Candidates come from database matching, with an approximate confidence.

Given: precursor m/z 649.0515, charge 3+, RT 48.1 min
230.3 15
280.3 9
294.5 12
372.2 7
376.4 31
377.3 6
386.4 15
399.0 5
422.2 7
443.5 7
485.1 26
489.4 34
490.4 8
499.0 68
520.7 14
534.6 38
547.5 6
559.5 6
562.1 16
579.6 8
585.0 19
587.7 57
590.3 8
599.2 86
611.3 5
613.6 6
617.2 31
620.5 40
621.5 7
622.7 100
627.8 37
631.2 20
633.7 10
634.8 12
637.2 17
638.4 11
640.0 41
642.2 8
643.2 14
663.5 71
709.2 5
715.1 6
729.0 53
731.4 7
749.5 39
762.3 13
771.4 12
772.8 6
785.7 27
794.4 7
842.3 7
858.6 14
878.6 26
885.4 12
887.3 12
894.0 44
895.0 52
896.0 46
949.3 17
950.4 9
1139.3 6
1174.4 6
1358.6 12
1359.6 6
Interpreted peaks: b1^2 at 294.5, y1 at 376.4, y1 isotope at 377.3, b3^2 at 386.4, y2 at 489.4, y2 isotope at 490.4, b5^2 at 499.0, b6^2 at 534.6, a1 at 559.5, y8^2 or b1 at 587.7, b7^2 at 599.2, y3 at 620.5, y3 isotope at 621.5, y9^2 at 631.2, precursor-18^3 at 643.2, b8^2 at 663.5, b9^2 at 729.0, y4 at 749.5, b3 at 771.4, b10^2 at 785.7, y5 at 878.6, y10 at 1358.6, y10 isotope at 1359.6
Proposed peptide: (tmt)-K(tmt)PSPQAEEMLK(tmt)
Match confidence: 99%
Elemental formula: C78[13C]12H152N17[15N]3O24S | Monoisotopic mass: 1944.1323 Da | Precursor error: +0.2 ppm | Share of listed intensity explained: 50% | Protein: MAD2L1-binding protein (MAD2L1BP, Q15013) | Location: 100-110 | Protein's organism: Homo sapiens | Observed mass: 1944.133 Da

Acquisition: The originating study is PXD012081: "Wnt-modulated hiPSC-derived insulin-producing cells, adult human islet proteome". Origin (species): Homo sapiens. Conditions of this sample: run type: fraction series; material: hiPSC-derived pancreatic endocrine cells and adult pancreatic islets (mixed in TMT pool); extract: basic pH reversed-phase peptide fraction. Proteins were cut into peptides with trypsin. Peptides were fragmented with CID and the spectra were recorded on Orbitrap Fusion. MS2 resolution: low (0.5 m/z tolerance).